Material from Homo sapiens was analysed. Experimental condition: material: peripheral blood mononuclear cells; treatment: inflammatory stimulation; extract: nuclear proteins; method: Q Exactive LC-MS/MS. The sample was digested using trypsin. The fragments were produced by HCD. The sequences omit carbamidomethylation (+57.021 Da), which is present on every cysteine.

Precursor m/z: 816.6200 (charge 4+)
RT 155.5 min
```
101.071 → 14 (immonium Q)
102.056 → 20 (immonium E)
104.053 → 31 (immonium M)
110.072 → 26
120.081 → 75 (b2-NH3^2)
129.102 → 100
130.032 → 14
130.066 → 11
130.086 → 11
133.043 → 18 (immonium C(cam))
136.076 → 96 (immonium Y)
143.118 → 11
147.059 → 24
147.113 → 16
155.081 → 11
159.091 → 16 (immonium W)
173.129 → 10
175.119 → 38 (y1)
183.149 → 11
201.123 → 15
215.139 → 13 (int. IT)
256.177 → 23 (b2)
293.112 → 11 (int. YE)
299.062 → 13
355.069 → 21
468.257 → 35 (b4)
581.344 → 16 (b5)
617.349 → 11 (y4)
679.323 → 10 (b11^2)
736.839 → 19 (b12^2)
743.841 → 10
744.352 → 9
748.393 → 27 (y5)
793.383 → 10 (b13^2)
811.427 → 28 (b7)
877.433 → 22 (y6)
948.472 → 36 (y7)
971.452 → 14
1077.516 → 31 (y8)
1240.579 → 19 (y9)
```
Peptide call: RVPDITECKEEDIM(ox)CMYEAEMQWKR
Confidence: weak, 50%
Close rivals: RVPDITECKEEDIMCM(ox)YEAEMQWKR (very weak, 35%)
From protein: NADH dehydrogenase [ubiquinone] 1 beta subcomplex subunit 10 (NDUFB10, O96000); Protein positions: 64-88; Protein's organism: Homo sapiens; Measured neutral mass: 3262.451 Da